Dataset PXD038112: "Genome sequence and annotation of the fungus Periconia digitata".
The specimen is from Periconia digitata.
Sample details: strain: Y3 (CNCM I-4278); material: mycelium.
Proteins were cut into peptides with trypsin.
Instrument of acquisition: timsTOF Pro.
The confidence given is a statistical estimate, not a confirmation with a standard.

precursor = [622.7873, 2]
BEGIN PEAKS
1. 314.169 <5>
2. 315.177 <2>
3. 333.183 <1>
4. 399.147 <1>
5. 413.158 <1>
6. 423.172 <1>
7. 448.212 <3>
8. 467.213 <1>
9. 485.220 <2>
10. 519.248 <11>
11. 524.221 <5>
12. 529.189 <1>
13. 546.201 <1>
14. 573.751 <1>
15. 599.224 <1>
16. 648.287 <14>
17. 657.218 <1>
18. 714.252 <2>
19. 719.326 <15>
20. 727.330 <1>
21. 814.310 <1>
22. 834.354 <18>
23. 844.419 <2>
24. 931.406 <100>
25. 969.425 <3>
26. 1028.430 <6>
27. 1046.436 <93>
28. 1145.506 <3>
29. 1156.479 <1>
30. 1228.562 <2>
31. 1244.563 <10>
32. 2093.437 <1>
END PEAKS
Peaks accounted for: 333.18 -> y3, 448.21 -> y4, 519.25 -> y5, 648.29 -> y6, 719.33 -> y7, 834.35 -> y8, 931.41 -> y9, 1046.44 -> y10, 1145.51 -> y11, 314.17 -> b3, 315.18 -> y3-H2O, 1028.43 -> y10-H2O, 1244.56 -> p, 399.15 -> int DPDA, 599.22 -> int PDAEAD
Proposed peptide: VVDPDAEADASR (0.99)
Theoretical neutral mass: 1243.5681 Da
Explained intensity: 91%
Bond coverage: 9 of 11
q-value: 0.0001
From protein: Protein phosphatase inhibitor 2 (PDIGIT_LOCUS3041, A0A9W4U6N6)
Location: 267-278
Measured neutral mass: 1243.560 Da
Order taken from the database: A10-R12